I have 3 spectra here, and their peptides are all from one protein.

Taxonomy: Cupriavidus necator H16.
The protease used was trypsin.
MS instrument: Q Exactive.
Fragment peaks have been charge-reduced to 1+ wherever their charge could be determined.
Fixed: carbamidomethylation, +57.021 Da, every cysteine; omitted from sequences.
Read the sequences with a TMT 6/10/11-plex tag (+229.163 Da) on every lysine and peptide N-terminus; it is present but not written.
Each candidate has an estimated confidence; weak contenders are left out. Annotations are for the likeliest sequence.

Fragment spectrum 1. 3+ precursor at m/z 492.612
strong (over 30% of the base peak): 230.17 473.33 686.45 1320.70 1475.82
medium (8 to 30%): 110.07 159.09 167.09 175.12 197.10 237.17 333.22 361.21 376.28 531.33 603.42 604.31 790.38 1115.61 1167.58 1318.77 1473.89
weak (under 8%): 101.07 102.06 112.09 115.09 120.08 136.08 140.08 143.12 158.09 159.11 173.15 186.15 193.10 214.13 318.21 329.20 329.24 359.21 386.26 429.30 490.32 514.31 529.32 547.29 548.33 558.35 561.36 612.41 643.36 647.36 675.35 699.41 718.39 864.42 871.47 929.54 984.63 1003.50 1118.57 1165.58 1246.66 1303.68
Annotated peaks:
376.28: y1 +K
473.33: y2 +P
237.17: y2²⁺
686.45: y4 +GR
929.54: y7 +GAD
1115.61: y8 +W
361.21: b1 +M
547.29: b2 +W
604.31: b3 +G
675.35: b4 +A
790.38: b5 +D
1003.50: b7 +GR
612.41: y3-NH3
333.22: a1
647.36: a4
1475.82: precursor
112.09: imm R-NH3
159.09: imm W
230.17: intact tag
Proposed peptide: MWGADGRPK (99%)

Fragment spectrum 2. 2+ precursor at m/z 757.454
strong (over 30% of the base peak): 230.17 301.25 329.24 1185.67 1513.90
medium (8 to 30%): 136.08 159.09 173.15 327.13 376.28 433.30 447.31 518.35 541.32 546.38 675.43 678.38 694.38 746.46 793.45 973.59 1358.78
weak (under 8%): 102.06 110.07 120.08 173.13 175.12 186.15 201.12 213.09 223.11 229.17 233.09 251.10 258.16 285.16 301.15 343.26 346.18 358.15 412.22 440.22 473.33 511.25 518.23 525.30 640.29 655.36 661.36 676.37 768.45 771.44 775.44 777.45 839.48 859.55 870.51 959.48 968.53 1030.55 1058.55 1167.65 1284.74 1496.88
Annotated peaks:
376.28: y1 +K
433.30: y2 +G
546.38: y3 +L
675.43: y4 +E
746.46: y5 +A
859.55: y6 +L
973.59: y7 +N
1185.67: y9 +PD
329.24: b1 +V
541.32: b3 +PD
655.36: b4 +N
768.45: b5 +L
839.48: b6 +A
968.53: b7 +E
1167.65: y9-H2O
301.25: a1
1513.90: precursor
327.13: int PDN
440.22: int PDNL
511.25: int PDNLA
640.29: int PDNLAE
102.06: imm E
230.17: intact tag
Proposed peptide: VPDNLAELGK (99%)

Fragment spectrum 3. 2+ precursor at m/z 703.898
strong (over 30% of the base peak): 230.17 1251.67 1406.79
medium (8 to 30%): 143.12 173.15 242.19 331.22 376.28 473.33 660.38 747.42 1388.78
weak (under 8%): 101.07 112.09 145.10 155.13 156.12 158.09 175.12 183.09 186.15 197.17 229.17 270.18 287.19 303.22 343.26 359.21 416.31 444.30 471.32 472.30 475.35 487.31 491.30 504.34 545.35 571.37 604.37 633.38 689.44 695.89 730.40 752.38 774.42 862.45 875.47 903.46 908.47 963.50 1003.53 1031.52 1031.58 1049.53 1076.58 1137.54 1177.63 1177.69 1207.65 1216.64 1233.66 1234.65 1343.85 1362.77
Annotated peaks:
376.28: y1 +K
504.34: y2 +Q
633.38: y3 +E
747.42: y4 +N
862.45: y5 +D
963.50: y6 +T
1076.58: y7 +L
331.22: b1 +T
444.30: b2 +L
545.35: b3 +T
660.38: b4 +D
774.42: b5 +N
903.46: b6 +E
1031.52: b7 +Q
487.31: y2-NH3
730.40: y4-NH3
303.22: a1
416.31: a2
875.47: a6
1003.53: a7
1406.79: precursor
101.07: imm Q
230.17: intact tag
Proposed peptide: TLTDNEQK (99%)

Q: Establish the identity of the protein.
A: Isocitrate dehydrogenase [NADP] (icd2, Q0JZW1).

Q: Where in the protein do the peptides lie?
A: VPDNLAELGK (64-73), MWGADGRPK (365-373), TLTDNEQK (693-700).

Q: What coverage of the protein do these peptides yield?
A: Covered residues: 27/745 (4%).